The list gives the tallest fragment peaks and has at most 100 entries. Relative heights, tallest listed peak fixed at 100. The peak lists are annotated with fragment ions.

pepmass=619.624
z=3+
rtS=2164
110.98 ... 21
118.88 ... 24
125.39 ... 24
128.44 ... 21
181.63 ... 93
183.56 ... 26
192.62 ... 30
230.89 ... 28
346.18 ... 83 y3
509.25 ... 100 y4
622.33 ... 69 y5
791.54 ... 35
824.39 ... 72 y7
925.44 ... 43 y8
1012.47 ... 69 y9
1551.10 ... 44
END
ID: EKDQGSISSTSDLYGNR
Est. probability: 90%
Theoretical neutral mass: 1855.8548 Da | Bonds covered: 6 of 16 | Neutral mass: 1855.850 Da | Order taken from the database: E1-S8, S11-D12, G15-R17

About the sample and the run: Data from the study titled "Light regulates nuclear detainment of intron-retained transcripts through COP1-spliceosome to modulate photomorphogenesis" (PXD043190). The sample is from Arabidopsis thaliana. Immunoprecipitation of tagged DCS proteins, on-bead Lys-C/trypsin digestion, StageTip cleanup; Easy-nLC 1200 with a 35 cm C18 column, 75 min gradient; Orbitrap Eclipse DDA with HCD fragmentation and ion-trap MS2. Sample conditions: genotype: DCS3 overexpression (HA tag); treatment: immunoprecipitation bait DCS3 (HA tag). Protease: trypsin. Ions fragmented via HCD.